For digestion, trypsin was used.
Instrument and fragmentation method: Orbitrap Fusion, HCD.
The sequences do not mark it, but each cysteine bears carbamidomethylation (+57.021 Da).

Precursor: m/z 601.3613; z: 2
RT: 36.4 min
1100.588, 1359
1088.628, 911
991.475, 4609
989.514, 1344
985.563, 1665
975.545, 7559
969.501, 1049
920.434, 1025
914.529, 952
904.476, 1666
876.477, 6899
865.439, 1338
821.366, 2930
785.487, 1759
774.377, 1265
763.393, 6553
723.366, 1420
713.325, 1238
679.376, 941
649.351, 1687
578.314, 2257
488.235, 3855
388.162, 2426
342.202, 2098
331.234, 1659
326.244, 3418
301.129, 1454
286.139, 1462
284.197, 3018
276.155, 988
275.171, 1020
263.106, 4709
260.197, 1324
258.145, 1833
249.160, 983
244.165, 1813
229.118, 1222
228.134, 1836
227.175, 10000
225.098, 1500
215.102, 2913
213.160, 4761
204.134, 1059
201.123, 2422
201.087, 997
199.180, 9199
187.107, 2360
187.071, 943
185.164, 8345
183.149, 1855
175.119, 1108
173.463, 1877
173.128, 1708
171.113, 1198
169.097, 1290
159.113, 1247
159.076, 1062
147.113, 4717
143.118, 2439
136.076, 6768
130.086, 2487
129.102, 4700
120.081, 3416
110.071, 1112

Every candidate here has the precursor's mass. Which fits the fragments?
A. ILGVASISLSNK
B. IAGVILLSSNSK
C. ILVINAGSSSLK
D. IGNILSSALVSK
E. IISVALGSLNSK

The answer is ILVINAGSSSLK, option C. Matched b and y fragment ions: 5 for A, 2 for B, 10 for C, 3 for D and 4 for E.

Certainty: 0.99
Peak assignments: 129.102 is y1-H2O | 130.086 is y1-NH3 | 147.113 is y1 | 199.180 is a2 | 227.175 is b2 | 260.197 is y2 | 326.244 is b3 | 578.314 is y6 | 649.351 is y7 | 763.393 is y8 | 876.477 is y9 | 975.545 is y10 | 1088.628 is y11